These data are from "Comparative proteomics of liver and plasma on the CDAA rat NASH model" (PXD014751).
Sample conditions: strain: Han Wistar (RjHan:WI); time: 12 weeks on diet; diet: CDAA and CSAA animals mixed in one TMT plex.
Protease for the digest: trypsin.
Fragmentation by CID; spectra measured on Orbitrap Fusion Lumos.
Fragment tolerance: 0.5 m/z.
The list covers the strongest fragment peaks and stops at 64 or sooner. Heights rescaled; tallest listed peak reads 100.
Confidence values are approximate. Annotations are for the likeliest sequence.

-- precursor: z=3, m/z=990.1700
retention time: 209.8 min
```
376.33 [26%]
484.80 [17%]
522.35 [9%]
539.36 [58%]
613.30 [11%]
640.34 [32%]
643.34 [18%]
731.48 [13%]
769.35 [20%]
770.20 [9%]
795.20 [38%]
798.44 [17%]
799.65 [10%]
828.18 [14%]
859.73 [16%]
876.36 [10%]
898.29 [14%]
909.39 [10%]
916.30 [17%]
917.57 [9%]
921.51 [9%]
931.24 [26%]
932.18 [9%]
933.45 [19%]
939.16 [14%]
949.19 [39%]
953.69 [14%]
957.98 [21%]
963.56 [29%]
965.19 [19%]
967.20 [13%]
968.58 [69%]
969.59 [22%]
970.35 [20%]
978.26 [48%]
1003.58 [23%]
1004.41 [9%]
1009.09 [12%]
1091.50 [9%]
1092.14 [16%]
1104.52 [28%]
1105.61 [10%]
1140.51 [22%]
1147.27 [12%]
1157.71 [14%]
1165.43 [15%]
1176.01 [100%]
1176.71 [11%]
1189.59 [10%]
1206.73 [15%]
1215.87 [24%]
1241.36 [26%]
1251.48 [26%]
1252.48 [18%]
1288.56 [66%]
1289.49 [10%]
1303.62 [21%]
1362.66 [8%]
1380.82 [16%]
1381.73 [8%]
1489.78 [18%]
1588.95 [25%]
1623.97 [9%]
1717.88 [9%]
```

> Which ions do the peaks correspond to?
m/z 968.58: b8
m/z 1288.56: b22-H2O++
m/z 539.36: y2
m/z 795.20: b14++
m/z 640.34: y3
m/z 1104.52: y7
m/z 1251.48: y8
m/z 376.33: y1
m/z 1588.95: b14
m/z 1215.87: b21++
m/z 1003.58: y6
m/z 969.59: b8 M+1
m/z 1303.62: b11
m/z 769.35: y4
m/z 933.45: b16++
m/z 1252.48: y8 M+1
m/z 1489.78: b13
m/z 643.34: b11-H2O++
m/z 916.30: y5
m/z 798.44: b6
m/z 859.73: b15++
m/z 1380.82: y9
m/z 1206.73: b21-H2O++
m/z 1165.43: b20++
m/z 613.30: b4
m/z 1105.61: y7 M+1
m/z 1004.41: y6 M+1
m/z 770.20: y4 M+1
m/z 522.35: y2-NH3
m/z 1717.88: b15
m/z 1091.50: b19-H2O++
m/z 1381.73: y9 M+1
m/z 1362.66: y9-H2O

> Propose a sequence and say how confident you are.
(tmt)-GLVNNAGISTFGEVEFTSM(ox)ETYK(tmt)
Match confidence: firm, 99%

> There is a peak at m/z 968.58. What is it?
The peak at m/z 968.58 belongs to b8, i.e. the first 8 residues (GLVNNAGI), charge 1+.

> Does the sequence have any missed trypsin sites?
Missed cleavages: none.